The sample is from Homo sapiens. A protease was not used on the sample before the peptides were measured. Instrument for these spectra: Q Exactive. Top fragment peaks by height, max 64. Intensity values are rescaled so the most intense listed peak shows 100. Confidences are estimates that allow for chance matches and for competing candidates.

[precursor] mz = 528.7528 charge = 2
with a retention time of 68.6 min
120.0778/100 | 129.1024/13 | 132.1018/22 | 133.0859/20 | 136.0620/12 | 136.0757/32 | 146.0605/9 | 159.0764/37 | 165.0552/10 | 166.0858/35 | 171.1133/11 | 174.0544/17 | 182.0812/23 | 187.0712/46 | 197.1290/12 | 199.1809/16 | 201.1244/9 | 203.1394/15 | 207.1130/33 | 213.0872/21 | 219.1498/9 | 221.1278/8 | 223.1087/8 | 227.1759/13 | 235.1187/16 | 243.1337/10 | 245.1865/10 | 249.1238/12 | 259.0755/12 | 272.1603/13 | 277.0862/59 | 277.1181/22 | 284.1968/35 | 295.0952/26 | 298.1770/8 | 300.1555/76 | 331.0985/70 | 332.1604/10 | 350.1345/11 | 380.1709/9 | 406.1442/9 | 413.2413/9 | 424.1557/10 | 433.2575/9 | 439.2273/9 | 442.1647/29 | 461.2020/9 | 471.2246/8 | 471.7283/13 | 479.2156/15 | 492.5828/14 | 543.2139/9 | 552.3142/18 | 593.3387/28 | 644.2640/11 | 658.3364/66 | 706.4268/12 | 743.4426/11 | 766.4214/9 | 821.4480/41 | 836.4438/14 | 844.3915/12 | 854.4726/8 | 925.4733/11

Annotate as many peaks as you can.
295.10	y2+ +EM[+15.9949]
442.16	y3+ +F
543.21	y4+ +T
644.26	y5+ +T
187.07	b2+ +DA
300.16	b3+ +L
413.24	b4+ +I
277.09	y2-H2O+
424.16	y3-H2O+
479.22	y4-CH4SO+
159.08	a2+
272.16	a3+

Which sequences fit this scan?
DALITTFEM[+15.9949] (confident, 99%)

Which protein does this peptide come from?
Chromodomain-helicase-DNA-binding protein 8 (CHD8, Q9HCK8), residues 921 to 929.